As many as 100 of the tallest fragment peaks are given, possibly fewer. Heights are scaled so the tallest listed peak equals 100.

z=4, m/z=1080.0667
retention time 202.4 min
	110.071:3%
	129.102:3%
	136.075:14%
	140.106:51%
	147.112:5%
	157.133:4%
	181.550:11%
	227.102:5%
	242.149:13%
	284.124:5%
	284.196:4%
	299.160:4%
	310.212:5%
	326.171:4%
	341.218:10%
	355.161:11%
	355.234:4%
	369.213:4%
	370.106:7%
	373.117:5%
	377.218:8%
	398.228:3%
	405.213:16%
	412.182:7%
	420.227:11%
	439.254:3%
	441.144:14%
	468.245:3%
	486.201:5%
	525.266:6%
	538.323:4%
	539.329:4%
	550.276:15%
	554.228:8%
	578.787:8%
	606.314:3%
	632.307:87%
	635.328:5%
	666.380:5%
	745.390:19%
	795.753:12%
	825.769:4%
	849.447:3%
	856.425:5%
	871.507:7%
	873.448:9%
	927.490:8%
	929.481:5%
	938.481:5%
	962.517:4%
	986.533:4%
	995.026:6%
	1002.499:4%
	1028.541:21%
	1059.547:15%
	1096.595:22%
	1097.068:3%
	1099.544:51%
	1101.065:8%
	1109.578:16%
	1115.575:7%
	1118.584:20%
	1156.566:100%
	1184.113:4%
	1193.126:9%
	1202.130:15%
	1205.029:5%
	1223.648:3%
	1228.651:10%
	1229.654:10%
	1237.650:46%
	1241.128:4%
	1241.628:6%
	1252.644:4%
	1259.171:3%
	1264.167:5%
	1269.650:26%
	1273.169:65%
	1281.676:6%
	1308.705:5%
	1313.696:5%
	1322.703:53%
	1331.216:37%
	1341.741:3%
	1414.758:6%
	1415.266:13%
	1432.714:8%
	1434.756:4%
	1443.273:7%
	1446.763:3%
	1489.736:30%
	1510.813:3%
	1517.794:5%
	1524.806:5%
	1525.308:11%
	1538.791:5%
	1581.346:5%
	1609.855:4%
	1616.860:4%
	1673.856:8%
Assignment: LTLYDIAHTPGVAADLSHIETK(prop)AAVK(prop)GYLGPEQLPDC(cam)LK - fairly confident
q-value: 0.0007
Protein: Malate dehydrogenase, mitochondrial (MDH2, P40926)
Organism: Homo sapiens
Neutral mass: 4316.238 Da
Peak identities:
- 110.071: H immonium
- 129.102: y1-H2O
- 136.075: Y immonium
- 147.112: y1
- 227.102: int PE
- 242.149: int K(prop)G
- 284.124: int GPE
- 284.196: int VK(prop)
- 310.212: b3-H2O
- 326.171: int LPD
- 341.218: int VK(prop)G
- 355.161: int PEQ
- 355.234: int AVK(prop)
- 373.117: int PDC(cam)
- 405.213: int K(prop)GY
- 412.182: int GPEQ
- 420.227: y3
- 468.245: int PEQL
- 486.201: int LPDC(cam)
- 550.276: y9²⁺
- 578.787: y10²⁺
- 606.314: b5
- 632.307: y5
- 635.328: y11²⁺
- 745.390: y6
- 856.425: y7-NH3
- 873.448: y7
- 927.490: b8
- 929.481: b18-H2O²⁺
- 938.481: b18²⁺
- 962.517: b27³⁺
- 995.026: b19²⁺
- 1002.499: y8
- 1028.541: b9
- 1059.547: b20²⁺
- 1099.544: y9
- 1101.065: b21-H2O²⁺
- 1156.566: y10
- 1193.126: b22-H2O²⁺
- 1202.130: b22²⁺
- 1228.651: b23-H2O²⁺
- 1237.650: b23²⁺
- 1264.167: b24-H2O²⁺
- 1269.650: y11
- 1273.169: b24²⁺
- 1281.676: b12
- 1313.696: b25-H2O²⁺
- 1322.703: b25²⁺
- 1414.758: b26²⁺
- 1415.266: b26²⁺ 13C
- 1432.714: y12
- 1434.756: b27-NH3²⁺
- 1443.273: b27²⁺
- 1489.736: y13
- 1524.806: b28²⁺
- 1525.308: b28²⁺ 13C
- 1538.791: b15
- 1581.346: b29²⁺
- 1609.855: b30²⁺
- 1673.856: y14

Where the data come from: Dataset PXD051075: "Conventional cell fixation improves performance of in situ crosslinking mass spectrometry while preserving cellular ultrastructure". Species listed for the study: Escherichia coli and Homo sapiens. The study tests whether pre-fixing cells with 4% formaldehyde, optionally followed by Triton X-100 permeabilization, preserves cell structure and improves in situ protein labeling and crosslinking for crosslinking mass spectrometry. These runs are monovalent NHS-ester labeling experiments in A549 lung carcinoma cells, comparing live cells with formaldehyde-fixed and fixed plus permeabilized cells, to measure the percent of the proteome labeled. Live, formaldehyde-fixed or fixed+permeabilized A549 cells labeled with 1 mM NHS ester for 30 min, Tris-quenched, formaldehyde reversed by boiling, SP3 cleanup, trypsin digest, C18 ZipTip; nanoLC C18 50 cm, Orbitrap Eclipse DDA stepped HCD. Experimental condition: strain: A549; material: cells; treatment: no fixation; dose: 1 mM labeling reagent; time: 30 min labeling; medium: Ham's F-12K with 10% FBS. Proteins were digested with trypsin. The mass spectrometer used was Orbitrap Eclipse, with HCD as the fragmentation method.